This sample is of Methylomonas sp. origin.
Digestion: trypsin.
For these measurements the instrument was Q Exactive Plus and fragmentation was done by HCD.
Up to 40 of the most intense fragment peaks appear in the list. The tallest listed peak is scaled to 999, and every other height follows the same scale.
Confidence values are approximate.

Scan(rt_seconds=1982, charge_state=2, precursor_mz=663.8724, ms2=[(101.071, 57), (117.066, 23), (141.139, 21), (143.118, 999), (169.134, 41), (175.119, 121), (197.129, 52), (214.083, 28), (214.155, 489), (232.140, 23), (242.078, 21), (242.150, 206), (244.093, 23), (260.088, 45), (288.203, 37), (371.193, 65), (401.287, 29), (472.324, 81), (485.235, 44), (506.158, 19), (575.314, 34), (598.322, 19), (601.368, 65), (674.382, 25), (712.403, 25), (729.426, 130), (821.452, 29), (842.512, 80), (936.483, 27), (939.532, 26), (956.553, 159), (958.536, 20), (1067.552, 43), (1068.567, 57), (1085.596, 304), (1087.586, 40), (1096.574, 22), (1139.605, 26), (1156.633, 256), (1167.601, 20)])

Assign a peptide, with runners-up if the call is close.
[+57.0215]-IAENLQEALLR [0.85]

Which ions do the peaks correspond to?
101.071 Imm-Q, 143.118 a1, 175.119 y1, 214.155 a2, 242.150 b2, 244.093 int(EN), 288.203 y2, 371.193 b3, 401.287 y3, 472.324 y4, 485.235 b4, 598.322 b5, 601.368 y5, 712.403 y6-NH3, 729.426 y6, 842.512 y7, 939.532 y8-NH3, 956.553 y8, 1068.567 y9-NH3, 1085.596 y9, 1139.605 y10-NH3, 1156.633 y10

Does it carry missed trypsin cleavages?
No.

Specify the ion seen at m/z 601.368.
m/z 601.368 is identified as y5, representing the last 5 residues (EALLR), charge 1+.

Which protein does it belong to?
Acetyl-coenzyme A carboxylase carboxyl transferase subunit alpha (accA, A0A177NT52, Methylomonas koyamae), residues 279 to 289.